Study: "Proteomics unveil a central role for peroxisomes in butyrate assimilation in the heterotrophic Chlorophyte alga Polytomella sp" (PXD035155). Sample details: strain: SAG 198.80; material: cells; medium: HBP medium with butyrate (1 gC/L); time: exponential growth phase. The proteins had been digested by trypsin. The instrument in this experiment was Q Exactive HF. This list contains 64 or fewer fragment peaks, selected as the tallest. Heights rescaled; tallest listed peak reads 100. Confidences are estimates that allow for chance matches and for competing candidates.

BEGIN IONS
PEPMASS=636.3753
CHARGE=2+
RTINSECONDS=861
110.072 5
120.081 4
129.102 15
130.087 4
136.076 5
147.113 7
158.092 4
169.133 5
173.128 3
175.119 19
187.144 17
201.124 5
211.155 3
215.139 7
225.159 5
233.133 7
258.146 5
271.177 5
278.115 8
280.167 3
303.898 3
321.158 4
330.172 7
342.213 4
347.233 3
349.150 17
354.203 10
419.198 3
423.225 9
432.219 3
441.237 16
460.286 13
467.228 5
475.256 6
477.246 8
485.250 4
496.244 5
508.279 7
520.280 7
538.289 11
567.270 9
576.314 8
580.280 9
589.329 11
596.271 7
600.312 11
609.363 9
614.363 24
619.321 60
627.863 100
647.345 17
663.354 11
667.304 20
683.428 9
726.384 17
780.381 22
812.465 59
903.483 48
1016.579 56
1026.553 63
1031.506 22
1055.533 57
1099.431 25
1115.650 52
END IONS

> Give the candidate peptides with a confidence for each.
RVLTAAAEITAR (prob. 0.99)

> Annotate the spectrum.
y1-NH3 = 158.09 | y1 = 175.12 | y3-NH3 = 330.17 | b7++ = 342.21 | y4 = 460.29 | y5 = 589.33 | parent-NH3++ = 627.86 | b7 = 683.43 | b8 = 812.47 | y9 = 903.48 | y10 = 1016.58 | y11 = 1115.65

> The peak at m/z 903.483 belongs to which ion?
m/z 903.483 = y9; the last 9 residues (TAAAEITAR), charge 1+.

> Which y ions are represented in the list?
y1, y4, y5, y9, y10 and y11.

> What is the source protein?
Phosphate acetyltransferase (PPAR00522_LOCUS16379, A0A7S0VCB8, Polytomella parva), residues 279 to 290.